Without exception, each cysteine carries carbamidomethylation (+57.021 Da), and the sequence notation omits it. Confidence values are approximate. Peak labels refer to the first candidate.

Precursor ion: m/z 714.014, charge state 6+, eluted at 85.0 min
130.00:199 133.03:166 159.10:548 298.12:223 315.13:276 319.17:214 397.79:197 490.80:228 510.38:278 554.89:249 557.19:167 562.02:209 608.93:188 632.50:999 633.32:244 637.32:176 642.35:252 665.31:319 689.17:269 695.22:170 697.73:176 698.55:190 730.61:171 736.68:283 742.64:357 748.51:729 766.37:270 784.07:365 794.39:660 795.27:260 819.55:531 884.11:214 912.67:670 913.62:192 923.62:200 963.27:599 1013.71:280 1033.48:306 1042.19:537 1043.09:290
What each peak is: 159.10 -> imm W, 397.79 -> b6++ or y6++, 490.80 -> b7++, 510.38 -> y4, 554.89 -> b8++, 632.50 -> y10++, 637.32 -> a5, 665.31 -> b5, 695.22 -> y19+++, 748.51 -> y20+++ or y12++, 784.07 -> y13++, 794.39 -> y6 or b6, 819.55 -> y14++, 884.11 -> y15++, 912.67 -> y16++, 923.62 -> y7, 1013.71 -> y18++, 1042.19 -> y19++
Sequences that fit:
1) FRDFVEWQISEGSTALVACGTTGEAATMPKDEHFHVVR: 90%
Elemental formula: C188H284N52O59S2
Share of listed intensity explained: 57%
Bond coverage: 12 of 37
Protein: 4-hydroxy-tetrahydrodipicolinate synthase (dapA, A0ABU5LL65)
Position in protein: 29-66
Residues the ladder does not order: F1-V5, E6-W7, I9-C19, A26-M28, P29-D31, E32-F34, H35-R38

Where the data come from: Organisms in this study: Rhizobium sp. Leaf68 and Sphingomonas sp. Leaf257. The digesting enzyme was trypsin. Instrument = Orbitrap Fusion; fragmentation = HCD. Low-resolution MS/MS; allow 0.5 m/z on fragment masses.